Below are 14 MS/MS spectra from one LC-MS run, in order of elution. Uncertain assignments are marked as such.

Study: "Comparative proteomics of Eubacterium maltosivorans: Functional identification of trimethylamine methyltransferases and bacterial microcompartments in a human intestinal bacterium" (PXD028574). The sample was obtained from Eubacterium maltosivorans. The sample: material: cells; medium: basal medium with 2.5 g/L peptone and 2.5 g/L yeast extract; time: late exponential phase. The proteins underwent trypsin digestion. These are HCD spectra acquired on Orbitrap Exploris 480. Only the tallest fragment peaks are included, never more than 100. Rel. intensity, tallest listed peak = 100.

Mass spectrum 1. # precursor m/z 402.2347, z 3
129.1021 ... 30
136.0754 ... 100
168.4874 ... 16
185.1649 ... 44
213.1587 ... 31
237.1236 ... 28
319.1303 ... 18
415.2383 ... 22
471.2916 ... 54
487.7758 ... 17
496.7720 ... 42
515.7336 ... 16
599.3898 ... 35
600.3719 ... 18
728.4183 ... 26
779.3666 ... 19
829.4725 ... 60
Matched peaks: 471.29 (y5) | 599.39 (y6) | 728.42 (y7) | 829.47 (y8) | 415.24 (y8++) | 496.77 (y9++) | 213.16 (b2) | 129.10 (y1-H2O) | 487.78 (y9-H2O++) | 185.16 (a2) | 136.08 (imm(Y))
Possible peptides:
- IVYTEKPGGLK 0.99
Elemental formula: C56H93N13O16

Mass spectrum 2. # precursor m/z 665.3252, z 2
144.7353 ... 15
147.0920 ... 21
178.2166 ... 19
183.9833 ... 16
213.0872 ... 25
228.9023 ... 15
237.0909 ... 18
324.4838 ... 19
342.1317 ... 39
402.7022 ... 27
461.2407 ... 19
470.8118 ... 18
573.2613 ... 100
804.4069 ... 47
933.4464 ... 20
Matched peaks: 461.24 (y4) | 804.41 (y7) | 402.70 (y7++) | 933.45 (y8) | 573.26 (y10++) | 213.09 (internal PD)
Possible peptides:
- IAPDEPM[Oxidation]VTGQR 0.90
Elemental formula: C55H92N16O20S

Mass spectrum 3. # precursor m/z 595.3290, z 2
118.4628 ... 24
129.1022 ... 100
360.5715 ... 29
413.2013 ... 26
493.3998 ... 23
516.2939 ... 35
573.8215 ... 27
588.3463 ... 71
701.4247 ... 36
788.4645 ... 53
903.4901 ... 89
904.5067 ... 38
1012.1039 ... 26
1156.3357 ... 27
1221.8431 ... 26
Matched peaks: 588.35 (y6) | 701.42 (y7) | 788.46 (y8) | 903.49 (y9) | 516.29 (y10++)
Possible peptides:
- TGKDSLSVAVGR 0.90
Elemental formula: C49H88N16O18

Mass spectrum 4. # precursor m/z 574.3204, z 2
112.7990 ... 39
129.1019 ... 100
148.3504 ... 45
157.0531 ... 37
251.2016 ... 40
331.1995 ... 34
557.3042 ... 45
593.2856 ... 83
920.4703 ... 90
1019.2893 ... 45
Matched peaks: 593.29 (y5) | 920.47 (y8) | 129.10 (y1-H2O)
Possible peptides:
- KVIDVPGYEK 0.60
- something unlisted 0.40

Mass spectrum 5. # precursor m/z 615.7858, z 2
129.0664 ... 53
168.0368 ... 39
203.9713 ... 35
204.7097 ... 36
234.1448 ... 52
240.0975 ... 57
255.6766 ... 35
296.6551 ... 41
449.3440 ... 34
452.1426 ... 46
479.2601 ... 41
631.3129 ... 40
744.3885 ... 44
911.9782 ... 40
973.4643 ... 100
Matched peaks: 234.14 (y2) | 631.31 (y5) | 744.39 (y6) | 973.46 (y9) | 240.10 (b2-H2O)
Possible peptides:
- EQGGDLSYFSK 0.90
Elemental formula: C54H79N13O20

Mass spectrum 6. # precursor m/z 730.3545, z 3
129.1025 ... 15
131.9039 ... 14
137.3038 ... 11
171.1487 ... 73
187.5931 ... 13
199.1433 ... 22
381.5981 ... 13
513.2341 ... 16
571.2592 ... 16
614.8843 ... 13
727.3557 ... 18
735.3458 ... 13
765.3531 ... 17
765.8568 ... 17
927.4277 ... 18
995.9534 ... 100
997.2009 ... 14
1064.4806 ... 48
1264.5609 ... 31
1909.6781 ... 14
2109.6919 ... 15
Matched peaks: 735.35 (y5) | 1064.48 (y8) | 1264.56 (y10) | 765.35 (y12++) | 995.95 (y17++) | 199.14 (b2) | 171.15 (a2) | 765.86 (y12++ M+1)
Possible peptides:
- VVGGEAFHKAEPMTYAYYR 0.90
Elemental formula: C101H145N25O28S

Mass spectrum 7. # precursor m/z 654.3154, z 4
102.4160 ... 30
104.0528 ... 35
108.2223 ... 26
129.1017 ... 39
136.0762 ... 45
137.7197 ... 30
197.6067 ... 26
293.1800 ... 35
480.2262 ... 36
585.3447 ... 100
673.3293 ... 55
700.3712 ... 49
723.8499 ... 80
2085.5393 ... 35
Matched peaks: 585.34 (y5) | 293.18 (y5++) | 700.37 (y6) | 673.33 (y12++) | 723.85 (y13++) | 129.10 (y1-H2O) | 104.05 (imm(M)) | 136.08 (imm(Y))
Possible peptides:
- KGYM[Oxidation]TTVHAYTGDQMTLDGPQRK 0.60
- something unlisted 0.40

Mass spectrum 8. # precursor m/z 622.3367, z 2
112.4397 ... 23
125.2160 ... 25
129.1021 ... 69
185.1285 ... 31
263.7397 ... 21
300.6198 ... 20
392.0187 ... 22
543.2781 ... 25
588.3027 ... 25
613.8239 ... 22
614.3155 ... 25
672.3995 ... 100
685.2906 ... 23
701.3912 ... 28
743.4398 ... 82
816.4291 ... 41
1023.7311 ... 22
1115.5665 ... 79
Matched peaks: 588.30 (y5) | 701.39 (y6) | 816.43 (y7) | 1115.57 (y10) | 543.28 (b5) | 613.82 (prec-NH3++)
Possible peptides:
- KGLEDLLENGR 0.90
Elemental formula: C52H90N16O19

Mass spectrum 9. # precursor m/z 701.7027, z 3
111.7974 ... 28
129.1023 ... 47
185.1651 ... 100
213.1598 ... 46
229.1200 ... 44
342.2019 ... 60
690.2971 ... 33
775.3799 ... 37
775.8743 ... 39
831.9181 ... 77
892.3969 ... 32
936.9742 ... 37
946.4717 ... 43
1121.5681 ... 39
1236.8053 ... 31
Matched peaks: 1121.57 (y10) | 775.38 (y14++) | 831.92 (y15++) | 213.16 (b2) | 342.20 (b3) | 129.10 (y1-H2O) | 936.97 (y17-H2O++) | 185.17 (a2) | 229.12 (internal VE)
Possible peptides:
- LVEVIAGYHTSQETVDTIK 0.90
Elemental formula: C93H151N23O32

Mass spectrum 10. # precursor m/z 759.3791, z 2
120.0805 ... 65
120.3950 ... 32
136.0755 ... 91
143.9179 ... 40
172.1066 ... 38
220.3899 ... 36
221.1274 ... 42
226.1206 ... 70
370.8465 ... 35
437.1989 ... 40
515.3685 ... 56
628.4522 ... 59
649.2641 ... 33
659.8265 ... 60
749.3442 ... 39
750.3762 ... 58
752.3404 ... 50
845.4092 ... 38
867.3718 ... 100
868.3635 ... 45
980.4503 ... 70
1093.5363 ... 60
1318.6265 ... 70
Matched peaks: 437.20 (y3) | 752.34 (y6) | 867.37 (y7) | 980.45 (y8) | 1093.54 (y9) | 659.83 (y11++) | 172.11 (a2) | 750.38 (prec-H2O++)
Possible peptides:
- QAPQIIDSLDMMR 0.99
Elemental formula: C63H108N18O21S2

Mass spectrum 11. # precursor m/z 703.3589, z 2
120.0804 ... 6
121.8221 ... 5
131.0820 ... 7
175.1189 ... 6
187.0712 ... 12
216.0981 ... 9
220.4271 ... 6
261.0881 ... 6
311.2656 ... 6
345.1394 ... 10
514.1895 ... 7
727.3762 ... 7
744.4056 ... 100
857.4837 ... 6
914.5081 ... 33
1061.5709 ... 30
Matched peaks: 175.12 (y1) | 744.41 (y6) | 857.48 (y7) | 914.51 (y8) | 1061.57 (y9) | 216.10 (b3) | 345.14 (b4) | 727.38 (y6-NH3) | 131.08 (a2) | 187.07 (internal GE) | 261.09 (internal EM) | 120.08 (imm(F))
Possible peptides:
- SAGEFGIPLEMVR 0.99
Elemental formula: C62H100N16O19S

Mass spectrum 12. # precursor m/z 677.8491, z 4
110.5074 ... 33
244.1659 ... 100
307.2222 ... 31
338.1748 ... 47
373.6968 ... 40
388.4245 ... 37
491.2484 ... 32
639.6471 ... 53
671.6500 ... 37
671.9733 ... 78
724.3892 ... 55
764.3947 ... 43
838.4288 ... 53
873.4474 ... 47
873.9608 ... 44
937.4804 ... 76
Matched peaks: 244.17 (y2) | 873.45 (y15++) | 937.48 (y17++) | 764.39 (b7) | 338.17 (b6-H2O++) | 373.70 (b7-H2O++)
Possible peptides:
- NKTFTTAAGAALDYLEKDPETNIPK 0.60
- something unlisted 0.40

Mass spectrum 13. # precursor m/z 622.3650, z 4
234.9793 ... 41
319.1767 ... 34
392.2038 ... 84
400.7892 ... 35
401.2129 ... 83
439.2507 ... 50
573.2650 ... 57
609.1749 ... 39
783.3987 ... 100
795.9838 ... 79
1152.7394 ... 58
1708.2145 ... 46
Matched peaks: 401.21 (y3) | 573.27 (y5) | 783.40 (y7) | 392.20 (y7++) | 1152.74 (b10) | 795.98 (b14++)
Possible peptides:
- KALKPMKEILPLLDLPLGDPER 0.60
- something unlisted 0.40

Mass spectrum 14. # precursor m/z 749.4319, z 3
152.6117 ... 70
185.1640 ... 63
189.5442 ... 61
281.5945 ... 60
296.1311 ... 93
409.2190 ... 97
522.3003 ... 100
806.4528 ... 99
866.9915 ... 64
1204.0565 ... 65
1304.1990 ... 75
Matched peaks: 806.45 (y14++) | 296.13 (b3) | 409.22 (b4) | 522.30 (b5)
Possible peptides:
- ASHILLPSEQQAIDIIKEIK 0.60
- something unlisted 0.40